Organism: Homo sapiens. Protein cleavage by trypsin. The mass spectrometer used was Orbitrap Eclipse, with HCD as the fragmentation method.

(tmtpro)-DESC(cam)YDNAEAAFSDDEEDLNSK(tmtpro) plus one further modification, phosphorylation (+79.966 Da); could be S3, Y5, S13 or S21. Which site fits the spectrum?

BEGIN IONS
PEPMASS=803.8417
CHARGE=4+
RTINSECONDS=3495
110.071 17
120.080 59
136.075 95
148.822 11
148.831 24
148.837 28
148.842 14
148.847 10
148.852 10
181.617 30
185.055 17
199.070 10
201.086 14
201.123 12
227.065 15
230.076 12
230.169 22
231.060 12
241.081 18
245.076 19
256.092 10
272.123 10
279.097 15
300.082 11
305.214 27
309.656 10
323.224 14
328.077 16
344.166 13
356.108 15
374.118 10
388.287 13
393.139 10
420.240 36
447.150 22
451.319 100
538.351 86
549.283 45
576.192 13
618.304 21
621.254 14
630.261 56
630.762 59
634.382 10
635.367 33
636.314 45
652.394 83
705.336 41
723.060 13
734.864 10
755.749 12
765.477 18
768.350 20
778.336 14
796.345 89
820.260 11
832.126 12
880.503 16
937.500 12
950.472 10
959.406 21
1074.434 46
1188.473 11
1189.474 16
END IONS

S13 bears the modification, and the peptide is (tmtpro)-DESC(cam)YDNAEAAFS(ph)DDEEDLNSK(tmtpro). The ion evidence from b(5) at 959.406, b(6) at 1074.434 and b(7) at 1188.473 matches a modified S13 and not a modification on Y5. Judged by y(2) at 538.351, y(3) at 652.394 and y(4) at 765.477, the fit is to S13 and not to S21. Compatible with b(3) at 636.314, b(4) at 796.345 and b(6) at 1074.434: S13. Not compatible: S3.

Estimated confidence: 99%
What each peak is: 120.080 immonium F, 136.075 immonium Y, 201.086 internal AE, 227.065 internal DE-H2O, 230.076 internal DN, 231.060 internal DD, 245.076 internal DE, 272.123 internal AEA, 279.097 internal YD, 305.214 cleaved tag, 356.108 internal DEE-H2O, 374.118 internal DEE, 393.139 internal YDN, 420.240 b(1), 451.319 y(1), 538.351 y(2), 549.283 b(2), 618.304 b(3)-H2O, 634.382 y(3)-H2O, 635.367 y(3)-NH3, 636.314 b(3), 652.394 y(3), 765.477 y(4), 768.350 a(4), 778.336 b(4)-H2O, 796.345 b(4), 880.503 y(5), 959.406 b(5), 1074.434 b(6), 1188.473 b(7), 1189.474 b(7) isotope